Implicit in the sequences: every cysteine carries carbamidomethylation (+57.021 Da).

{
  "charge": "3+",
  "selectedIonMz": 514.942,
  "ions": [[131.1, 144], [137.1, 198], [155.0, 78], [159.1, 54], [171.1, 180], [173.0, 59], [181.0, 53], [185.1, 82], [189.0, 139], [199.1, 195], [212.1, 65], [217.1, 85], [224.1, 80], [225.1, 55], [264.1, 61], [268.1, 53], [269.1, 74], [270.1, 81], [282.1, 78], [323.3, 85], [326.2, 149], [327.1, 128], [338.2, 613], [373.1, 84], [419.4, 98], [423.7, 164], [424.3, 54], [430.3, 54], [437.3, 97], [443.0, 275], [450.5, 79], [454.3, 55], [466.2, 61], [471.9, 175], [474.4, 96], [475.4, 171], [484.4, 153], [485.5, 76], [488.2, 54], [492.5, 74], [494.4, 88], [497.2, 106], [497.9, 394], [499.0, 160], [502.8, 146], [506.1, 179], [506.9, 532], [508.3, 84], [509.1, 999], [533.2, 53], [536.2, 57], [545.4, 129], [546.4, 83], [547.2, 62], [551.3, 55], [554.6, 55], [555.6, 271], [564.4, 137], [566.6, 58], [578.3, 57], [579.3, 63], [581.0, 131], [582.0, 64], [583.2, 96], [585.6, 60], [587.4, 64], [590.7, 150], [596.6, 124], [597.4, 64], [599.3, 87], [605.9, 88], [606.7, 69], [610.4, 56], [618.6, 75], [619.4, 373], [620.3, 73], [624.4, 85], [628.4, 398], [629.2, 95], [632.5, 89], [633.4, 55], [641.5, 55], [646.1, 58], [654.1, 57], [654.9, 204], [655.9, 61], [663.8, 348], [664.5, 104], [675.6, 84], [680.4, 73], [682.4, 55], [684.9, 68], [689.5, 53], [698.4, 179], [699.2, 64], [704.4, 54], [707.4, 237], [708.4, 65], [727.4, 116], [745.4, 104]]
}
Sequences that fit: {"ESAGADTR(+10.01)PTVR(+10.01)PR(+10.01)": 0.99}
PTMs: a heavy SILAC label on R8, a heavy SILAC label on R12 and a heavy SILAC label on R14 | Elemental formula: C43[13C]18H105N11[15N]12O22 | Monoisotopic mass: 1541.8053 Da | Explained intensity: 38% | Protein match: NADH dehydrogenase [ubiquinone] iron-sulfur protein 3, mitochondrial (NDUFS3, O75489) | Taxon: Homo sapiens | Measured neutral mass: 1541.804 Da
Identified fragments:
| m/z | ion |
|---|---|
| 185.1 | y1+ |
| 282.1 | y2+ |
| 745.4 | y6+ |
| 506.9 | y8++ |
| 338.2 | y8+++ |
| 564.4 | y9++ |
| 628.4 | y11++ |
| 663.8 | y12++ |
| 707.4 | y13++ |
| 217.1 | b2+ |
| 497.9 | y8-H2O++ |
| 619.4 | y11-H2O++ |
| 199.1 | b2-H2O+ |
| 270.1 | b3-H2O+ |
| 189.0 | a2+ |
| 509.1 | precursor-H2O+++ |

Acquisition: The biological material was derived from Homo sapiens. Instrument for these spectra: Orbitrap Fusion. Fragment tolerance: 0.5 m/z.